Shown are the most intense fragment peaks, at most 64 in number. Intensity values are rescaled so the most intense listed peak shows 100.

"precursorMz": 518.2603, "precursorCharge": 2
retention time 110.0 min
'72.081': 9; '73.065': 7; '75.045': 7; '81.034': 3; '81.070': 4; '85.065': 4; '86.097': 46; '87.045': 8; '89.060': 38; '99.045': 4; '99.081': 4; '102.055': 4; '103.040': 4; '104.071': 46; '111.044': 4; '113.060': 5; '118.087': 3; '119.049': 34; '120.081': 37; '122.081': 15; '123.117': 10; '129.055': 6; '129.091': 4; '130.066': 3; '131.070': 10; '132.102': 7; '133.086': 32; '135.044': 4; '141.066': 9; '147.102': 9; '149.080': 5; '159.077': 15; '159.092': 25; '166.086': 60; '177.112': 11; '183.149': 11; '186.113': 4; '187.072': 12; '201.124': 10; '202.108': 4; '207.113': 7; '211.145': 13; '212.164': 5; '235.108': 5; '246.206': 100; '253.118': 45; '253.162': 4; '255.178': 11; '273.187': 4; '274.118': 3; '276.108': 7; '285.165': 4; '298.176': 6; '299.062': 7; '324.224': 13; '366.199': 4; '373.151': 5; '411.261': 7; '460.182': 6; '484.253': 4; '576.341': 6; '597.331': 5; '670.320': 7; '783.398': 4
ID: GEWSPILSF
Assignment confidence: 99%
Close rivals: none in contention
Modifications: none; Molecular formula: C50H70N10O14; Calculated mass: 1034.5073 Da; Error: -1.2 ppm; Intensity explained: 37%; Cleavages seen: 6 of 8; Protein: Interleukin-27 receptor subunit alpha (IL27RA, Q6UWB1); Organism: Homo sapiens; Precursor neutral mass: 1034.506 Da; Order not shown by the fragments: G1-E2, P5-I6
Fragment assignments:
- y1+, 166.086
- y2+, 253.118
- y3+, 366.199
- y5+, 576.341
- b2+, 187.072
- b3+, 373.151
- b4+, 460.182
- b6+, 670.320
- b7+, 783.398
- y2-H2O+, 235.108
- a2+, 159.077
- internal SPI, 298.176
- internal SPIL, 411.261
- internal WSPI, 484.253
- Imm-L/I, 86.097
- Imm-E, 102.055
- Imm-F, 120.081
- Imm-W, 159.092

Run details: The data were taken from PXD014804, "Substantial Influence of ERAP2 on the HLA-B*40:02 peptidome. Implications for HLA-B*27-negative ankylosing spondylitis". Sample origin: Homo sapiens. Experimental condition: strain: HMy2.C1R transfected with HLA-B*40:02; material: B lymphoblastoid cells; extract: HLA class I-bound peptides (W6/32 immunoaffinity, acid elution). No protease was added before measurement. MS2 spectra: HCD, acquired on Q Exactive.